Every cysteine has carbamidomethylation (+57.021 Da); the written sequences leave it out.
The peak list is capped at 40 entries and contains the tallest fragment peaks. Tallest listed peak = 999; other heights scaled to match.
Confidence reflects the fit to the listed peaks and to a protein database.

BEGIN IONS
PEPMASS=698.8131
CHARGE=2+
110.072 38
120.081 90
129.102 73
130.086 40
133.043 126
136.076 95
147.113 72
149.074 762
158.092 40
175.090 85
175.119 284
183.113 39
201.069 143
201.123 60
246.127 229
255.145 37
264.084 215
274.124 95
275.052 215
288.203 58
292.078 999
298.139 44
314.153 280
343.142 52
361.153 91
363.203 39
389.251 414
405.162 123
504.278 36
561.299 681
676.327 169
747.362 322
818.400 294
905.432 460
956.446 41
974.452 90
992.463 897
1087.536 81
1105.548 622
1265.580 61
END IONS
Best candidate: MCLSSAADGDTLR (confidence 99%)
PTMs: only the fixed ones; Precursor error: -0.4 ppm; Intensity explained: 76%
Ion assignments: 133.043 -> Imm-C(cam) | 158.092 -> y1-NH3 | 175.119 -> y1 | 183.113 -> int LS-H2O | 201.123 -> int LS | 246.127 -> int CL-CO | 264.084 -> a2 | 274.124 -> int CL | 288.203 -> y2 | 292.078 -> b2 | 343.142 -> int CLS-H2O | 361.153 -> int CLS | 389.251 -> y3 | 405.162 -> b3 | 504.278 -> y4 | 561.299 -> y5 | 676.327 -> y6 | 747.362 -> y7 | 818.400 -> y8 | 905.432 -> y9 | 974.452 -> y10-H2O | 992.463 -> y10 | 1087.536 -> y11-H2O | 1105.548 -> y11 | 1265.580 -> y12

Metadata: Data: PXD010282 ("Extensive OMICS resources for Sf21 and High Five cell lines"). The study's record names Spodoptera frugiperda and Trichoplusia ni. The enzyme used for digestion was trypsin. Multiply charged fragments may be listed at their singly charged m/z, since the data were charge-deconvoluted.